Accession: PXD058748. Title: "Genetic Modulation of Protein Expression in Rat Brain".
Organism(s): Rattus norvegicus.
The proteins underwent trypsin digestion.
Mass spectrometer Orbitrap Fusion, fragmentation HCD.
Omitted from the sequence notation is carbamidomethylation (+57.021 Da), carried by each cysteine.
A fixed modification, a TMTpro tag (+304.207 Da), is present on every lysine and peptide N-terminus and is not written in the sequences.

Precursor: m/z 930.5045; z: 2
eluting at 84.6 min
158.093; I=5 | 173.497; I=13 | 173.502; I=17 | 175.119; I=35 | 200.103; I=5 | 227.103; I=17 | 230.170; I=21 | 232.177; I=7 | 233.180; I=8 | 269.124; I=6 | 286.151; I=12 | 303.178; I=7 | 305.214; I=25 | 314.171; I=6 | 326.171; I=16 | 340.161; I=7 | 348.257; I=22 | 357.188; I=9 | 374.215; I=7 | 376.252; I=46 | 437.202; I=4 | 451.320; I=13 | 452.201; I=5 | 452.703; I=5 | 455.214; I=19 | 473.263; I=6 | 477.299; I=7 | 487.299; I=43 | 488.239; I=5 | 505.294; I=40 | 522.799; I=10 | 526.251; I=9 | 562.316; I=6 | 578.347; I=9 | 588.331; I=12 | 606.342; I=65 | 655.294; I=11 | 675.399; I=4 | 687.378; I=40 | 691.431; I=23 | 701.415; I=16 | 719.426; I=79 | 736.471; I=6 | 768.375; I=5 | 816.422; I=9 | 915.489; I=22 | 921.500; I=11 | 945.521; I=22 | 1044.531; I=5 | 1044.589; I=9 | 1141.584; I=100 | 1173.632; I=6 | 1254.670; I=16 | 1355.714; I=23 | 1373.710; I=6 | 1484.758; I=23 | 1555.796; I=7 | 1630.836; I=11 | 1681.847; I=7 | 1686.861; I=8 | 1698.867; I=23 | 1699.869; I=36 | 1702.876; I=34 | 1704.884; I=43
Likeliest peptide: AETLPEVEAELAQR - 99%
Mods: only the fixed ones | Formula: C74[13C]7H135N19[15N]2O28 | Bond coverage: 12 of 13 | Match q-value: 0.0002 | Observed mass: 1858.994 Da
Annotated peaks: 158.093: y1-NH3; 175.119: y1; 200.103: internal AQ; 227.103: internal PE; 286.151: y2-NH3; 303.178: y2; 305.214: tag ion; 314.171: internal AEL; 326.171: internal PEV; 348.257: a1; 357.188: y3-NH3; 374.215: y3; 376.252: b1; 455.214: internal PEVE; 477.299: a2; 487.299: y4; 505.294: b2; 526.251: internal PEVEA; 578.347: a3; 588.331: b3-H2O; 606.342: b3; 655.294: internal PEVEAE; 687.378: y6; 691.431: a4; 701.415: b4-H2O; 719.426: b4; 816.422: y7; 915.489: y8; 921.500: p-H2O++; 945.521: b6; 1044.531: y9; 1044.589: b7; 1141.584: y10; 1173.632: b8; 1254.670: y11; 1355.714: y12; 1373.710: b10; 1484.758: y13